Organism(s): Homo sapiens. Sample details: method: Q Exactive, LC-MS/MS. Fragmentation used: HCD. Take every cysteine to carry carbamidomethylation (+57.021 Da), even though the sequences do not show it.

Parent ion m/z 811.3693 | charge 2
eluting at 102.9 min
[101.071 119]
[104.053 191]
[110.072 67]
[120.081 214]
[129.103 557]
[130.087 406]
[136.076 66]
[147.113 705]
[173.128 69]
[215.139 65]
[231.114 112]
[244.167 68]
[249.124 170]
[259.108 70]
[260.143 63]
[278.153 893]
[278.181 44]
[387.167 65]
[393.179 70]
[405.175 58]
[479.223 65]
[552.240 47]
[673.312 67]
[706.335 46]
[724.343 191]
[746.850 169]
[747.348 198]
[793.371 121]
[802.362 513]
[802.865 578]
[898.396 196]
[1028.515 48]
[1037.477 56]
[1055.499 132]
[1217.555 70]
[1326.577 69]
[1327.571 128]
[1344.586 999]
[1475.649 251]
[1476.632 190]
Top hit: EFQYRPSFSSDMK
Probability correct: 99%
Other candidates: none
Theoretical neutral mass: 1620.7242 Da | Error: -0.1 ppm | Intensity explained: 86% | Cleavages seen: 8 of 12 | Protein match: Liver carboxylesterase 1 (CES1, P23141) | Taxon: Homo sapiens
Assignments: immonium Q at 101.07; immonium M at 104.05; immonium F at 120.08; y1-H2O at 129.10; y1-NH3 at 130.09; immonium Y at 136.08; y1 at 147.11; a2 at 249.12; b2-H2O at 259.11; y2-H2O at 260.14; y2 at 278.15; b3-H2O at 387.17; y3 at 393.18; b3 at 405.18; y11++ at 673.31; b5-H2O at 706.34; b5 at 724.34; y12++ at 746.85; y12++ M+1 at 747.35; prec-H2O++ at 802.36; prec-NH3++ at 802.87; y8 at 898.40; b8-H2O at 1037.48; b8 at 1055.50; y10 at 1217.56; b11-H2O at 1326.58; b11-NH3 at 1327.57; b11 at 1344.59